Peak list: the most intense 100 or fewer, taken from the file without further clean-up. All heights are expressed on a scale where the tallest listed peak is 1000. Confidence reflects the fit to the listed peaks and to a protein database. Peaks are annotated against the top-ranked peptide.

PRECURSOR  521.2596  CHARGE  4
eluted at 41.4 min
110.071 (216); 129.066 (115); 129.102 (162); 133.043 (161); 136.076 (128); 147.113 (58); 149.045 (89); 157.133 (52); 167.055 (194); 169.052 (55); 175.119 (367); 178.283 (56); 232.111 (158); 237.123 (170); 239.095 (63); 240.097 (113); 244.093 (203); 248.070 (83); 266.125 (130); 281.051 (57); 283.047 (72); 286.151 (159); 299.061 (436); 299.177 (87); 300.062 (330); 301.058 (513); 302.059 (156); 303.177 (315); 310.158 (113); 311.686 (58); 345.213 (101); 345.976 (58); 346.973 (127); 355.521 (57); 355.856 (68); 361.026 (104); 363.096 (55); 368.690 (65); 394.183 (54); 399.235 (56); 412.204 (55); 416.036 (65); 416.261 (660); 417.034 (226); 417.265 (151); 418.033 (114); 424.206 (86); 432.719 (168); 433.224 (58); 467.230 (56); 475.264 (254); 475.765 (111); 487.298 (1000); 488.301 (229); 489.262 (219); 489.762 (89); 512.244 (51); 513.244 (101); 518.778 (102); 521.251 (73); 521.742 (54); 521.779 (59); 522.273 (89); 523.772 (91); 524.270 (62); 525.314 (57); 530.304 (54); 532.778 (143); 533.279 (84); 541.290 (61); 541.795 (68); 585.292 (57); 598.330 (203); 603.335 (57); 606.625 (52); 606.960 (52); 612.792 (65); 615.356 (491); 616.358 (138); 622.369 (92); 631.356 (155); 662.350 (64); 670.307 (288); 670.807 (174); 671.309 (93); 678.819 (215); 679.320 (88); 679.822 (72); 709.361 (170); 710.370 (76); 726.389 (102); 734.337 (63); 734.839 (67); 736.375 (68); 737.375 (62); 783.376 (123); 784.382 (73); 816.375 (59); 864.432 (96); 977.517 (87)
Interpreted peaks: y4 (487.30) | y3 (416.26) | y5 (615.36) | y1 (175.12) | y2 (303.18) | b11++ (670.31) | y4 isotope (488.30) | b8++ (489.26) | Imm-H (110.07) | int DQ (244.09) | y5-NH3 (598.33) | b11++ isotope (670.81) | b7++ (432.72) | Imm-C(cam) (133.04) | y2-NH3 (286.15) | y3 isotope (417.27) | b9++ (532.78) | y5 isotope (616.36) | b2 (266.13) | y6-NH3 (726.39) | b7 (864.43) | b11++ 2nd isotope (671.31) | b9-H2O++ (523.77) | b8++ isotope (489.76) | b8 (977.52) | b7-NH3++ (424.21) | b9++ isotope (533.28) | int SC[Carbamidomethyl] (248.07) | b6 (736.38) | b9+++ isotope (355.86) | b12++ isotope (734.84) | b10++ (612.79) | b6++ (368.69) | b12++ (734.34) | b6 isotope (737.38) | b9-H2O++ isotope (524.27) | b7++ isotope (433.22) | b9+++ (355.52) | b5-H2O (603.34) | y3-NH3 (399.24) | int SC[Carbamidomethyl]D (363.10) | b3 (394.18)
Top candidate: HQQKVDQISC[Carbamidomethyl]DQQALQR
Probability: 0.99
Modified residues: carbamidomethylation on C10
Elemental formula: C84H140N30O30S
Precursor error: +1.0 ppm
Bond coverage: 13 of 16
Observed mass: 2081.009 Da

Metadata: Sample organism: Mus musculus. The proteins underwent trypsin digestion. Instrument and fragmentation method: LTQ Orbitrap, HCD.